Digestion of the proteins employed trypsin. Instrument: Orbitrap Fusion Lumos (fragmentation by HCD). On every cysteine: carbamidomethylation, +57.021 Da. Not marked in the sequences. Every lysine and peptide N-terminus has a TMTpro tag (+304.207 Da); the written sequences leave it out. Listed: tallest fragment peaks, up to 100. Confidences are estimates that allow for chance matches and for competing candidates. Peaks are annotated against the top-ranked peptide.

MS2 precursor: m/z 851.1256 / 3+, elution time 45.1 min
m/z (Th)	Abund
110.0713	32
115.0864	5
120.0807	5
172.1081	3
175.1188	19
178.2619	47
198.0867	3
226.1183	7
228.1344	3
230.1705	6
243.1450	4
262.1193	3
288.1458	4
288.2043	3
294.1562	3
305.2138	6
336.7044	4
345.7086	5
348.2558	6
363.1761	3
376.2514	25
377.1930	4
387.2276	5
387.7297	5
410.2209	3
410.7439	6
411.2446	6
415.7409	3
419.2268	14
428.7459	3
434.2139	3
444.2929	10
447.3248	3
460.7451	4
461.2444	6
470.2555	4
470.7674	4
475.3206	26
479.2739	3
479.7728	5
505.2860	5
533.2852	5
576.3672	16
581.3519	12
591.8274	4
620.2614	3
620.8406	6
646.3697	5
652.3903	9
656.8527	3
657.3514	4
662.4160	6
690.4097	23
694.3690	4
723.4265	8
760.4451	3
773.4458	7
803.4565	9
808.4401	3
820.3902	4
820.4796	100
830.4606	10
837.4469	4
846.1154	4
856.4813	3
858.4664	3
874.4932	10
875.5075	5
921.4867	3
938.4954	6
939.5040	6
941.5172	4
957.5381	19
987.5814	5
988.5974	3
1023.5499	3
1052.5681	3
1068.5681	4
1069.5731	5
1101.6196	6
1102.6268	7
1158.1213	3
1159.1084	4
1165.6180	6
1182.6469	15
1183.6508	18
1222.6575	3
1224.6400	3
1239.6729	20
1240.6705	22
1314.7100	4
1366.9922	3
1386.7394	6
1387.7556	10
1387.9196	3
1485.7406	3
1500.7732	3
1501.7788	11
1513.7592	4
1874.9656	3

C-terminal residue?
Residue: arginine (R).

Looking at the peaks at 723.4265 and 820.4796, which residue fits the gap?
With a residue mass of 97.0528, proline (P) matches the gap of 97.0531.

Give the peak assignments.
- 110.0713: imm H
- 120.0807: imm F
- 175.1188: y1+
- 226.1183: PQ internal
- 228.1344: LN internal
- 262.1193: NF internal
- 288.2043: y2+
- 294.1562: HGV internal
- 305.2138: intact tag
- 348.2558: a1+
- 363.1761: PQH internal
- 376.2514: b1+
- 377.1930: HPAA internal
- 410.7439: y8++
- 411.2446: y8++ 13C
- 434.2139: QHPA internal
- 444.2929: y4+
- 447.3248: a2+
- 475.3206: b2+
- 479.2739: y9++
- 533.2852: PAAHGV internal
- 576.3672: b3+
- 581.3519: y5+
- 591.8274: y11++
- 652.3903: y6+
- 662.4160: a4+
- 690.4097: b4+
- 723.4265: y7+
- 773.4458: b5-CH4SO+
- 803.4565: y8-NH3+
- 820.4796: y8+
- 837.4469: b5+
- 874.4932: b6-CH4SO+
- 938.4954: b6+
- 939.5040: b6+ 13C
- 957.5381: y9+
- 987.5814: b7-CH4SO+
- 1068.5681: y10-NH3+
- 1069.5731: y10-NH3+ 13C
- 1101.6196: b8-CH4SO+
- 1102.6268: b8-CH4SO+ 13C
- 1165.6180: b8+
- 1182.6469: y11+
- 1183.6508: y11+ 13C
- 1239.6729: y12+
- 1240.6705: y12+ 13C
- 1386.7394: y13+
- 1500.7732: y14+

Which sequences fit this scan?
#1 AVTNM(ox)TLNFGPQHPAAHGVLR, 99%

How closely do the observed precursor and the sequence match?
Compared with the calculated m/z (851.1223), the error amounts to +3.9 ppm.

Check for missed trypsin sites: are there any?
Count: 0.

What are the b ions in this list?
b1, b2, b3, b4, b5, b6 and b8.